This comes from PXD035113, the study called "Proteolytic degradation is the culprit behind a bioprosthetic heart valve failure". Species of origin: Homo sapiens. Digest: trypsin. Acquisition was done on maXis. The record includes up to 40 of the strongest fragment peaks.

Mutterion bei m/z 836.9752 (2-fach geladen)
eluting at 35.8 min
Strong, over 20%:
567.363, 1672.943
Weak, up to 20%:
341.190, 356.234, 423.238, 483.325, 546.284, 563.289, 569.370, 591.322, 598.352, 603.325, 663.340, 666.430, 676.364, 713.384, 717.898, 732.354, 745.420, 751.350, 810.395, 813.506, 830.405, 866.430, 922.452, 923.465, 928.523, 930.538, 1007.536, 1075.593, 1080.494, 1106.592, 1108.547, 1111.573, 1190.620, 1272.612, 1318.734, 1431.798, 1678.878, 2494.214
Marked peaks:
ion	m/z
y5	567.363
y6	666.430
y7	813.506
y8	928.523
y9	1075.593
y10	1190.620
y11	1318.734
y12	1431.798
b4	483.325
b5	598.352
b6	745.420
b8	1007.536
b9	1106.592
y3-NH3	356.234
parent	1672.943
Top candidate: LQLKDFDFVPPVVR
Conf.: 0.99
Could also be: none found
PTMs: none
Calculated mass: 1671.9348 Da
Explained intensity: 75%
Bonds covered: 8 of 13
Protein's organism: Homo sapiens
Observed mass: 1671.936 Da
Termini: one end was not made by the enzyme
Residues whose order the peaks leave open: L1-Q2, P10-R14